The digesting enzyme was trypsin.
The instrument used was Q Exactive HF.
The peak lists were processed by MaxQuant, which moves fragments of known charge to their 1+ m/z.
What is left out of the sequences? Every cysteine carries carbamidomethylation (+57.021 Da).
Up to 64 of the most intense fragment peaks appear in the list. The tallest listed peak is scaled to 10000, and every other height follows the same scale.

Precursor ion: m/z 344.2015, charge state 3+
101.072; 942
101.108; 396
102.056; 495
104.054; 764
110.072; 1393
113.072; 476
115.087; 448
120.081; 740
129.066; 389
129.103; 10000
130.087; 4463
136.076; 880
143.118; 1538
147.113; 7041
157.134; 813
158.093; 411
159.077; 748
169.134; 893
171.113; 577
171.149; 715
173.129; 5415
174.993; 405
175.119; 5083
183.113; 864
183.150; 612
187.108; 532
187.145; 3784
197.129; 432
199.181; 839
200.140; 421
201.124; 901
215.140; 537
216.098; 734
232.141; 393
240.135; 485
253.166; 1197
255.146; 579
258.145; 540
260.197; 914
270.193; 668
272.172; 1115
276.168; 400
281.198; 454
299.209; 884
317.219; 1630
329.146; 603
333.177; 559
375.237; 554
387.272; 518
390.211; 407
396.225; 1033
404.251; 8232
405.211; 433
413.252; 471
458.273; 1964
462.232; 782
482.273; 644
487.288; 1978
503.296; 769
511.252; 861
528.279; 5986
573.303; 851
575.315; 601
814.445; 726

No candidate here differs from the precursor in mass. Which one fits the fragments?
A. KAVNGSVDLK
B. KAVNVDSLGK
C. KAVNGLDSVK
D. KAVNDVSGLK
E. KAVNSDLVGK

The answer is D, KAVNDVSGLK.

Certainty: confident
Peak annotations:
  101.11 a1
  129.10 y1-H2O
  130.09 y1-NH3
  147.11 y1
  183.11 b2-NH3
  200.14 b2
  240.14 internal SGL-H2O
  258.15 internal SGL
  260.20 y2
  281.20 b3-H2O
  299.21 b3
  317.22 y3
  329.15 internal VND
  396.23 b4-NH3
  404.25 y4
  413.25 b4
  511.25 b5-NH3
  528.28 b5